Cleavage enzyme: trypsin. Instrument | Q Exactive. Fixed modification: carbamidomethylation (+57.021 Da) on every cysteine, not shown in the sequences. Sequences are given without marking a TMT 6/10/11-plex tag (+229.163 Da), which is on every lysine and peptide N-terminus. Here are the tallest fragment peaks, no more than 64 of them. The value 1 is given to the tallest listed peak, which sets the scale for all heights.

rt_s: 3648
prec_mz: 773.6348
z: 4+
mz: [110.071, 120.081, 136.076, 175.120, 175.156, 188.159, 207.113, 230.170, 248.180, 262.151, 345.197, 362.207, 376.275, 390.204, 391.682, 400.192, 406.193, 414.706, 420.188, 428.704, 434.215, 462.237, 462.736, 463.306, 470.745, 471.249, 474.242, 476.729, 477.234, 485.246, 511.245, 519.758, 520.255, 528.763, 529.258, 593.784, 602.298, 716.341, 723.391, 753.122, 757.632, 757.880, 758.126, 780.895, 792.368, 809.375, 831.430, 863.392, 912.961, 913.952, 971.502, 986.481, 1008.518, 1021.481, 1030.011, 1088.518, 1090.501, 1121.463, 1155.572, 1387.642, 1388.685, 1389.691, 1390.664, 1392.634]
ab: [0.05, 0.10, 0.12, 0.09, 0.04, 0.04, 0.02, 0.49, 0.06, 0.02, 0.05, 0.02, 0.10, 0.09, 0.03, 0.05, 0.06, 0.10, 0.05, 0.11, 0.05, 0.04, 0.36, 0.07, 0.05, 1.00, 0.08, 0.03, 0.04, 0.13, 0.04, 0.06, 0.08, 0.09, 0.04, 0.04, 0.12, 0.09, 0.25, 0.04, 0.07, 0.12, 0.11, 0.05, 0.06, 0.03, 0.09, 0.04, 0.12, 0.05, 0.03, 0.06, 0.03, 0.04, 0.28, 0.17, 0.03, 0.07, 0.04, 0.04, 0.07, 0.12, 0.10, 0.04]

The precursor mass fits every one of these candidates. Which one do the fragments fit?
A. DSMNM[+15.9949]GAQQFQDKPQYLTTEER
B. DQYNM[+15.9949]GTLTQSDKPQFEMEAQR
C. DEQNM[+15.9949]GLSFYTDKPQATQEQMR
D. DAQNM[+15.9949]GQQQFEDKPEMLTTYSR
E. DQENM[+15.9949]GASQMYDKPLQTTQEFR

C; DEQNM[+15.9949]GLSFYTDKPQATQEQMR. Matched fragment ions of the b and y series: 3 for A, 2 for B, 13 for C, 3 for D and 5 for E.

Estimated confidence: 90%
Explained peaks:
* 120.081 = F immonium
* 136.076 = Y immonium
* 175.120 = y1
* 230.170 = whole tag
* 345.197 = b1
* 434.215 = y3
* 474.242 = b2
* 602.298 = b3
* 716.341 = b4
* 723.391 = y10^2
* 757.632 = parent-CH4SO^4
* 757.880 = parent-CH4SO^4 isotope
* 758.126 = parent-CH4SO^4 2nd isotope
* 780.895 = y11^2
* 792.368 = y6
* 831.430 = y12^2
* 912.961 = y13^2
* 1030.011 = y15^2
* 1088.518 = y9